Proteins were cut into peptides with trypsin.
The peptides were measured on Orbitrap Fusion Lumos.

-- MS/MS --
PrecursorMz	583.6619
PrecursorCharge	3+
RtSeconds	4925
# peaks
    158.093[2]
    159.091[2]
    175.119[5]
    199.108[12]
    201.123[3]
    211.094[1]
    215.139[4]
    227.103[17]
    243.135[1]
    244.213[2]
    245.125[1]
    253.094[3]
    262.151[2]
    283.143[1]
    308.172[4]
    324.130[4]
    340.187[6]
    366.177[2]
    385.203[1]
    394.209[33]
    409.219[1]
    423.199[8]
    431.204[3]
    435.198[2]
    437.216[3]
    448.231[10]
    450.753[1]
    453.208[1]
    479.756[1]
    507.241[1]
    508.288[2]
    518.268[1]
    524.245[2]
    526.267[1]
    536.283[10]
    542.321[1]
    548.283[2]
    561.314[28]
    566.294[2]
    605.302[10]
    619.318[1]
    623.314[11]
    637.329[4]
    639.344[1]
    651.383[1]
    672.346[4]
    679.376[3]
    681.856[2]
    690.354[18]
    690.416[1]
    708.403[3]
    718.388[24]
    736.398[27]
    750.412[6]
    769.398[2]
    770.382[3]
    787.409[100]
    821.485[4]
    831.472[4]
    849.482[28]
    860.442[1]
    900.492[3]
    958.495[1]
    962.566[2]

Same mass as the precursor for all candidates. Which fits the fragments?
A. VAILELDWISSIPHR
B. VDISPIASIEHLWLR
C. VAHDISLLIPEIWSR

C: VAHDISLLIPEIWSR. How many b and y ions match? 1 for A, 1 for B and 17 for C.

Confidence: confident, 99%
Peak identities:
ion	m/z
y6	787.409
y6(2+)	394.209
b8	849.482
y4	561.314
b7	736.398
b7-H2O	718.388
y5	690.354
int PE	227.103
int PE-CO	199.108
b6	623.314
b6-H2O	605.302
b5	536.283
y3	448.231
b4	423.199
int IPE	340.187
y1	175.119
b8-H2O	831.472
b3	308.172
int AHD	324.130
y5-H2O	672.346
int EI-CO	215.139
a8	821.485
y7	900.492
int IS	201.123
int AHDI	437.216
a7	708.403
y6-NH3	770.382
int HD	253.094
y3-NH3	431.204
Imm-W	159.091
a5	508.288
int HDI	366.177
y2	262.151
y6-H2O	769.398
y1-NH3	158.093
b9	962.566
int PEIW	526.267
y2-NH3	245.125
int EI	243.135
int HDIS	453.208
b12(2+)	651.383
y6-H2O(2+)	385.203
b5-H2O	518.268
y7(2+)	450.753